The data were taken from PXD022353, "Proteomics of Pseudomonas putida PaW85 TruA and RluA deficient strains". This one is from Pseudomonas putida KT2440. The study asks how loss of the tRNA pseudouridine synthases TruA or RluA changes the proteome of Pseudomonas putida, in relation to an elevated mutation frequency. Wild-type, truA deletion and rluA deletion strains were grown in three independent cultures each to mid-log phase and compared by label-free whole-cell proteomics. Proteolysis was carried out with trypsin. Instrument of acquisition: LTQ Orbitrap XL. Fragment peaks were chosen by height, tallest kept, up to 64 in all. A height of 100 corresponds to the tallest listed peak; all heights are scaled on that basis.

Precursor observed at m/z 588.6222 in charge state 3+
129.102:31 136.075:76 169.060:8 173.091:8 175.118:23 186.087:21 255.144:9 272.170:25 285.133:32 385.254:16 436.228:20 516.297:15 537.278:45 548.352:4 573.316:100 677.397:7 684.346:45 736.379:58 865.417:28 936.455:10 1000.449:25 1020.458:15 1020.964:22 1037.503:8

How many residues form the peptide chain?
16 residues long.

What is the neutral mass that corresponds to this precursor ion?
The neutral mass is 1762.845 Da, from (m/z − 1.00728) × 3.

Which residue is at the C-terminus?
Arginine, R.

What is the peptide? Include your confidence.
GQGQGWLTAEYGMLPR (0.99)

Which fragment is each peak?
y5 573.316 | imm. Y 136.075 | y6 736.379 | y7 865.417 | y2 272.170 | y1 175.118 | b2 186.087 | y3 385.254 | y4 516.297 | y8 936.455 | y2-NH3 255.144 | y9 1037.503 | b2-NH3 169.060 | int(TA) 173.091